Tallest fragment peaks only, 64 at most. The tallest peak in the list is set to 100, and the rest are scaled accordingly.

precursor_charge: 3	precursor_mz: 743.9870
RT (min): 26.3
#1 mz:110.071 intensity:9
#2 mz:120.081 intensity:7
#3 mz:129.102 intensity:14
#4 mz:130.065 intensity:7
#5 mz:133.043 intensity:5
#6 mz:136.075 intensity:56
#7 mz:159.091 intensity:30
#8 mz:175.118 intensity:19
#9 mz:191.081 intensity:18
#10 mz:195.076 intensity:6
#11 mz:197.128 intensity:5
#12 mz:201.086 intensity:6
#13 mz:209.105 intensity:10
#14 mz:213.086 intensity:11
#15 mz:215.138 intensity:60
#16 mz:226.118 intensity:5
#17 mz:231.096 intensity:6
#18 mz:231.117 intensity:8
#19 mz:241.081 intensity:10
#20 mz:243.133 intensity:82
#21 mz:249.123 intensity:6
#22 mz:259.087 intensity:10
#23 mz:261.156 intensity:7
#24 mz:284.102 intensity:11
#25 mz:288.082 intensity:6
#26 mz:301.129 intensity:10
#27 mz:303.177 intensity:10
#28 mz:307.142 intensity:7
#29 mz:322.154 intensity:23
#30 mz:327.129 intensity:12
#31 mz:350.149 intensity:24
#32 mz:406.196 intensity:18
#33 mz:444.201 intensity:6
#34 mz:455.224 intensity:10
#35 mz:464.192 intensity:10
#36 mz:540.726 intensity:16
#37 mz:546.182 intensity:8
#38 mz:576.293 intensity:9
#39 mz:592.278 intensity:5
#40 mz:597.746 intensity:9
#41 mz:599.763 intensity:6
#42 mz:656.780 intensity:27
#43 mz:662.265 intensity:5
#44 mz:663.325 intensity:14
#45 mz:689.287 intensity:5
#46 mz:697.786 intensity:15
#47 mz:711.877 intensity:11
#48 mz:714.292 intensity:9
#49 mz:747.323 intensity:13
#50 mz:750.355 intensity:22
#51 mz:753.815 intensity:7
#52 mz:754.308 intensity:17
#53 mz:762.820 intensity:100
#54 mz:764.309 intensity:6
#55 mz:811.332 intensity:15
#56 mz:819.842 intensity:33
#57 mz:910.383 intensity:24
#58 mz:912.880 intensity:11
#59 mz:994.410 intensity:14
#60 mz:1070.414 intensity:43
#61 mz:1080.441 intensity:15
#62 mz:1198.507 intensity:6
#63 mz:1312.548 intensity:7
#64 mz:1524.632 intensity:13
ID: LEYWNPDNKC[+57.0215]C[+57.0215]SSC[+57.0215]LQR
Match confidence: 0.99
Mods: carbamidomethylation on C10, carbamidomethylation on C11 and carbamidomethylation on C14; Theoretical neutral mass: 2228.9401 Da; Matched intensity: 75%; Bonds covered: 14 of 16; Protein: IGF-like family receptor 1 (IGFLR1, Q9H665); Species: Homo sapiens; Order not shown by the fragments: L1-E2, C14-L15
Interpreted peaks: 175.118 is y1, 303.177 is y2, 576.293 is y4, 663.325 is y5, 750.355 is y6, 910.383 is y7, 1070.414 is y8, 1198.507 is y9, 599.763 is y9++, 1312.548 is y10, 656.780 is y10++, 714.292 is y11++, 1524.632 is y12, 762.820 is y12++, 819.842 is y13++, 912.880 is y14++, 994.410 is y15++, 243.133 is b2, 406.196 is b3, 592.278 is b4, 753.815 is y12-H2O++, 754.308 is y12-NH3++, 811.332 is y13-NH3++, 689.287 is b5-NH3, 215.138 is a2, 213.086 is internal-PD, 301.129 is internal-WN, 322.154 is internal-YW-CO, 327.129 is internal-NPD, 350.149 is internal-YW, 455.224 is internal-PDNK, 464.192 is internal-YWN, 133.043 is Imm-C(cam), 136.075 is Imm-Y, 159.091 is Imm-W

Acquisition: Species of origin: Homo sapiens. Conditions of this sample: material: urine; clinical group: healthy; extract: protein fraction (ultrafiltration retentate, digested); fraction: fraction 6; method: LC-MS/MS, Q Exactive. Ions fragmented via HCD.